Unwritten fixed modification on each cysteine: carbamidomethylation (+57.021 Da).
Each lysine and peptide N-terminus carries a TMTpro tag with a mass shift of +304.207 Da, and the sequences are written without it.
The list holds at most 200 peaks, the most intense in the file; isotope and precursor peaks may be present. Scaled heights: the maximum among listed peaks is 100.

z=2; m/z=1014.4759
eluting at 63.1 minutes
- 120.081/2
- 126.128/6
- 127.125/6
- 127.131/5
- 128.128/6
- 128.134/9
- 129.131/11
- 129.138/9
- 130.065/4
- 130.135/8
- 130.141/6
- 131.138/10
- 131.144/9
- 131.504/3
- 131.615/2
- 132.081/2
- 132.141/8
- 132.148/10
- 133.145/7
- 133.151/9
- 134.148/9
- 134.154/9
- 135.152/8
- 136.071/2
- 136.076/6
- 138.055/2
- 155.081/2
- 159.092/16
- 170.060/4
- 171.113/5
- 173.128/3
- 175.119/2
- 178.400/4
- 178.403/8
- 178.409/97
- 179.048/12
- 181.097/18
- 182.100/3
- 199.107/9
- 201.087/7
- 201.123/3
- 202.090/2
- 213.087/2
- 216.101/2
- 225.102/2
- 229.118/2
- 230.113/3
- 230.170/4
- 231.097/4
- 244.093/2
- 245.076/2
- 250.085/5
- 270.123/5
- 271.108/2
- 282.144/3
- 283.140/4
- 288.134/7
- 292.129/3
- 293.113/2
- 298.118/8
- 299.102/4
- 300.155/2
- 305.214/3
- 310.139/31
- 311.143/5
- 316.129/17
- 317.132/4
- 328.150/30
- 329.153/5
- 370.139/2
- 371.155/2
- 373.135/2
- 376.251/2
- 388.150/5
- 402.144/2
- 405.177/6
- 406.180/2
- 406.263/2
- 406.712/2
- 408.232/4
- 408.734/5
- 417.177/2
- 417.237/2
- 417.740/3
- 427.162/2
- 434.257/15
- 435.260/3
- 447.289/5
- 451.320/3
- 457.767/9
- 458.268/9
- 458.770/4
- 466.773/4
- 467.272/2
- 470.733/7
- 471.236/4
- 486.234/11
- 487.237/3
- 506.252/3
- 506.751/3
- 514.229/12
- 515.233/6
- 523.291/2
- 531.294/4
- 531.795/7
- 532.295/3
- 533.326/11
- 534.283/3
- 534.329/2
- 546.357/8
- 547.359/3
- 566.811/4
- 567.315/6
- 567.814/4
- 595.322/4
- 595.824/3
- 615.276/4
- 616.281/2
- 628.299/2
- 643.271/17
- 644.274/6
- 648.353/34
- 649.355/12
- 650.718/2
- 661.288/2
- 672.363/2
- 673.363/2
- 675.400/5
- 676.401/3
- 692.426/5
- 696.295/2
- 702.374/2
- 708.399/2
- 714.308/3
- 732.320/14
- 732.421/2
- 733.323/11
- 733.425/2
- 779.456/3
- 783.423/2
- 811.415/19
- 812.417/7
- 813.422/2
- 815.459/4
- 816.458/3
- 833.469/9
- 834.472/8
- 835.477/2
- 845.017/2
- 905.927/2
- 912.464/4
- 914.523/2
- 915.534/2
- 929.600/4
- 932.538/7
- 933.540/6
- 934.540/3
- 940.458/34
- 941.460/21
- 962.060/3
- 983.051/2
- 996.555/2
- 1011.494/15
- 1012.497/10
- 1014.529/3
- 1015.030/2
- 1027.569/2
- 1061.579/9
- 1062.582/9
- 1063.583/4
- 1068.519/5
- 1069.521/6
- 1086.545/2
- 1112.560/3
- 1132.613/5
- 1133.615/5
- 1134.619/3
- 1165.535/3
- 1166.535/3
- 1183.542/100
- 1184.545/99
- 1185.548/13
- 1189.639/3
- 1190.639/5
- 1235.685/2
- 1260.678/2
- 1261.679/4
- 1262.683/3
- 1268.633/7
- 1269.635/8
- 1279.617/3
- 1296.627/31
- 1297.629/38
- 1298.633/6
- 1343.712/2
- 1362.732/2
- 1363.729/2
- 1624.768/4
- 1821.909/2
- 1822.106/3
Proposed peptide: EVDYEAGDIPTEWEA
How sure: 99%
Alternative assignments: n/a
Chemical formula: C84[13C]7H131N17[15N]2O33
Theoretical neutral mass: 2026.9332 Da
Precursor mass error: +2.0 ppm
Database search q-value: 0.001
Source protein: NADH dehydrogenase [ubiquinone] 1 alpha subcomplex assembly factor 2 (NDUFAF2, Q8N183)
Location: 59-73
Precursor neutral mass: 2026.937 Da
Specificity: one end was not made by the enzyme
Assignments: {"126.128": "reporter ion", "127.125": "reporter ion", "127.131": "reporter ion", "128.128": "reporter ion", "128.134": "reporter ion", "129.131": "reporter ion", "129.138": "reporter ion", "130.135": "reporter ion", "130.141": "reporter ion", "131.138": "reporter ion", "131.144": "reporter ion", "132.141": "reporter ion", "132.148": "reporter ion", "133.145": "reporter ion", "133.151": "reporter ion", "134.148": "reporter ion", "134.154": "reporter ion", "135.152": "reporter ion", "136.076": "Imm-Y", "159.092": "Imm-W", "201.087": "y(2)-H2O+", "202.090": "y(2)-H2O+ 13C", "244.093": "AGD internal", "305.214": "cleaved tag", "310.139": "PTE-H2O internal", "311.143": "PTE-H2O internal 13C", "328.150": "PTE internal", "329.153": "PTE internal 13C", "373.135": "EAGD internal", "405.177": "y(3)+", "406.180": "y(3)+ 13C", "406.263": "a(1)+", "417.177": "TEW internal", "434.257": "b(1)+", "435.260": "b(1)+ 13C", "514.229": "PTEW internal", "515.233": "PTEW internal 13C", "533.326": "b(2)+", "534.329": "b(2)+ 13C", "643.271": "PTEWE internal", "644.274": "PTEWE internal 13C", "648.353": "b(3)+", "649.355": "b(3)+ 13C", "714.308": "y(6)-H2O+", "732.320": "y(6)+", "733.323": "y(6)+ 13C", "783.423": "a(4)+", "811.415": "b(4)+", "812.417": "b(4)+ 13C", "813.422": "b(4)+ 13C2", "912.464": "a(5)+", "940.458": "b(5)+", "941.460": "b(5)+ 13C", "1011.494": "b(6)+", "1012.497": "b(6)+ 13C", "1068.519": "b(7)+", "1069.521": "b(7)+ 13C", "1165.535": "b(8)-H2O+", "1166.535": "b(8)-H2O+ 13C", "1183.542": "b(8)+", "1184.545": "b(8)+ 13C", "1185.548": "b(8)+ 13C2", "1268.633": "a(9)+", "1269.635": "a(9)+ 13C", "1296.627": "b(9)+", "1297.629": "b(9)+ 13C", "1298.633": "b(9)+ 13C2"}

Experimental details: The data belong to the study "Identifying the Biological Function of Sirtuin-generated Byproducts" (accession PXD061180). This sample is of Homo sapiens origin. Experimental condition: strain: HCT116; material: cell lysate; extract: soluble fraction after 48-58 °C heat gradient; multiplexed treatments: water control, O-acetyl-ADP-ribose, ADP-ribose, nicotinamide, NAD, AMP (1 mM each). Enzymatic digestion was performed using trypsin. Instrument and fragmentation method: Orbitrap Fusion Lumos, HCD.